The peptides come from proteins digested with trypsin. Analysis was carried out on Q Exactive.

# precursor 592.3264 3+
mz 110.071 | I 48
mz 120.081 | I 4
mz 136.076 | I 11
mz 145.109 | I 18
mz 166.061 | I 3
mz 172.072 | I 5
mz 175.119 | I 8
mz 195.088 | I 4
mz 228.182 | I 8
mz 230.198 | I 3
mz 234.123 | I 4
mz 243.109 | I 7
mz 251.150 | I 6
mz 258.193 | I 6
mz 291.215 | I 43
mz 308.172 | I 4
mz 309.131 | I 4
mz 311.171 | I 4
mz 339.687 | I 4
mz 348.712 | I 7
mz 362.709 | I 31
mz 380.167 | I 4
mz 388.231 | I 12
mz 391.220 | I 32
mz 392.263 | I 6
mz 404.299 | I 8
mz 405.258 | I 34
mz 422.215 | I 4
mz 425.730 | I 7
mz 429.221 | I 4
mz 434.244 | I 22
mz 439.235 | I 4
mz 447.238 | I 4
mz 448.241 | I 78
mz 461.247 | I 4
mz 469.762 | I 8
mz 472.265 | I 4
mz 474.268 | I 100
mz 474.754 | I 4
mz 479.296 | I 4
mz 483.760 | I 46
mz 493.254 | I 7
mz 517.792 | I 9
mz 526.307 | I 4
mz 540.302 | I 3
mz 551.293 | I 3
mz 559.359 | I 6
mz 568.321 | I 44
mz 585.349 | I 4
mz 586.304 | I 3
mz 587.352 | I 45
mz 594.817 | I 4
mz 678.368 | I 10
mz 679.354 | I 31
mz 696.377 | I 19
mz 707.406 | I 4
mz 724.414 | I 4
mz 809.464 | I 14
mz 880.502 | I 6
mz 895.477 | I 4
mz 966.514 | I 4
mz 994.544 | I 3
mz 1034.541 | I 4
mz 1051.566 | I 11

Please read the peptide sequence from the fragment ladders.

Neutral precursor mass: 1773.957 Da, from m/z 592.3264 at charge 3+.

y ions: C-terminus first, starting mass water plus a proton (19.018):
y1 291.215: +272.197 = K(+144.10)
y2 405.258: +114.043 = N
y3 568.321: +163.063 = Y
y4 696.377: +128.056 = Q
y5 809.464: +113.087 = L/I
y6 880.502: +71.038 = A
y7 994.544: +114.042 = N
y8 1051.566: +57.022 = G
Gap between the last y ion and the whole peptide (MH+): 723.40 = a gap of unknown composition

The b ladder begins at 1.007 (a proton) and is read from the N-terminus:
b1 258.193: +257.186 = L/I with the terminal +144.10
b3 474.268: +216.075 = a gap that could be D + T, or E + S
b4 587.352: +113.084 = L/I
b5 724.414: +137.062 = H
b7 895.477: +171.063 = a gap that could be G + N
b8 966.514: +71.037 = A

These singly charged ions give only part of the sequence: (itraq4)-L(216.075 Da)LHGNALQYNK(itraq4). Mass does not tell L from I, so L stands for either.

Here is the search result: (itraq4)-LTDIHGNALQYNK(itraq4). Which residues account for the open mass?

TD weighs 216.075, for the gap of 216.075.
The peptide's calculated mass is 1773.962 Da.

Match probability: 99%
Peak annotations: 474.268 (b3), 448.241 (b7^2), 110.071 (imm H), 483.760 (b8^2), 587.352 (b4), 568.321 (y3), 291.215 (y1), 405.258 (y2), 391.220 (b6^2), 679.354 (y4-NH3), 362.709 (b5^2), 696.377 (y4), 145.109 (intact tag), 809.464 (y5), 388.231 (y2-NH3), 1051.566 (y8), 136.076 (imm Y), 678.368 (y4-H2O), 243.109 (internal GNA), 251.150 (internal IH), 258.193 (b1), 559.359 (a4), 880.502 (y6), 172.072 (internal GN), 309.131 (internal HGN), 966.514 (b8), 474.754 (b8-H2O^2), 308.172 (internal IHG), 380.167 (internal HGNA), 422.215 (internal IHGN), 895.477 (b7), 724.414 (b5), 1034.541 (y8-NH3), 195.088 (internal HG), 439.235 (b7-H2O^2), 594.817 (y9^2), 230.198 (a1), 994.544 (y7), 540.302 (b9^2), 586.304 (y9-NH3^2), 551.293 (y3-NH3)